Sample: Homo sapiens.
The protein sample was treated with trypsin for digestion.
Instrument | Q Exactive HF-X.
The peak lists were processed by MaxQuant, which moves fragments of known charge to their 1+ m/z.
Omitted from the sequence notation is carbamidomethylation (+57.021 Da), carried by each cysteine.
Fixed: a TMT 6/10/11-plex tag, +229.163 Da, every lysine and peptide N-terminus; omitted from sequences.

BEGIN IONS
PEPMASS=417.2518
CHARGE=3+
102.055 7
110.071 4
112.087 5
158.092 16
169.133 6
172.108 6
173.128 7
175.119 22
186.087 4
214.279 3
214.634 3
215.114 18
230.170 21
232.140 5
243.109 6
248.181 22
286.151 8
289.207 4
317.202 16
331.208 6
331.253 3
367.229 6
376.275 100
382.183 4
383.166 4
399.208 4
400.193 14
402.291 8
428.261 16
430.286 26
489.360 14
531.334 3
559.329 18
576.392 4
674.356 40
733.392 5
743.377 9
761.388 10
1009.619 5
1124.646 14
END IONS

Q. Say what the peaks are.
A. imm(E) at 102.055, tag ion at 230.170, a1 at 289.207, b1 at 317.202, y1 at 376.275, a2 at 402.291, b2 at 430.286, y2 at 489.360, a3 at 531.334, b3 at 559.329, y3 at 576.392, b4 at 674.356, a5 at 733.392, b5-H2O at 743.377, b5 at 761.388

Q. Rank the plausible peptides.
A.
#1 SIEDSIK [almost certain, 99%]

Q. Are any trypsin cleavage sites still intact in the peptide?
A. The peptide contains none.